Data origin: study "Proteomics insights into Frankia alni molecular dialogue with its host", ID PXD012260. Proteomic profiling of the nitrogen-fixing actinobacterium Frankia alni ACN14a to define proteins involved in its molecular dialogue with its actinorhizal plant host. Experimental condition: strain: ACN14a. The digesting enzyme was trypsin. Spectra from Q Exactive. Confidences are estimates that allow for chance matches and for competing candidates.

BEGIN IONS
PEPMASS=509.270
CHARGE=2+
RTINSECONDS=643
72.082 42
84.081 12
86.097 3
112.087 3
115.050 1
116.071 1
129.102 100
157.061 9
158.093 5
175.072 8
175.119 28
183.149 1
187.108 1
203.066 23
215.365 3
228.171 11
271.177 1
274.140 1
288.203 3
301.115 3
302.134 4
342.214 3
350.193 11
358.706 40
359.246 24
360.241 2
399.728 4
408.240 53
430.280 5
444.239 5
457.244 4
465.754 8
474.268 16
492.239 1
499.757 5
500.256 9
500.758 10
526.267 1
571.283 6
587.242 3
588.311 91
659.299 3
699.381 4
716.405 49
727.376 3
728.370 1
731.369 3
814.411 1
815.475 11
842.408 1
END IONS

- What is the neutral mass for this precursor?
  1016.525 Da, the result of (m/z minus 1.00728) times 2.

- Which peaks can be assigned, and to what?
  175.119 y1, 288.203 y2, 474.268 y4, 588.311 y5, 716.405 y6, 358.706 y6++, 815.475 y7, 408.240 y7++, 465.754 y8++, 203.066 b2, 302.134 b3, 659.299 b6, 158.093 y1-NH3, 271.177 y2-NH3, 342.214 y3-NH3, 457.244 y4-NH3, 571.283 y5-NH3, 699.381 y6-NH3, 350.193 y6-NH3++, 399.728 y7-NH3++, 526.267 b5-H2O, 175.072 a2, 274.140 a3, 500.758 prec-NH3++, 228.171 internal VK, 301.115 internal NDA, 72.082 immonium V, 84.081 immonium K-NH3, 86.097 immonium L/I, 112.087 immonium R-NH3

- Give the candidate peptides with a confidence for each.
  SDVKNDALR, almost certain, 99%

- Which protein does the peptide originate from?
  Oxidoreductase molybdopterin-binding domain-containing protein (FRAAL2167, Q0RNS0), residues 119 to 127.

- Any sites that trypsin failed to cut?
  It contains 1, located after K4.

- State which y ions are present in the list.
  y1, y2, y4, y5, y6, y7 and y8.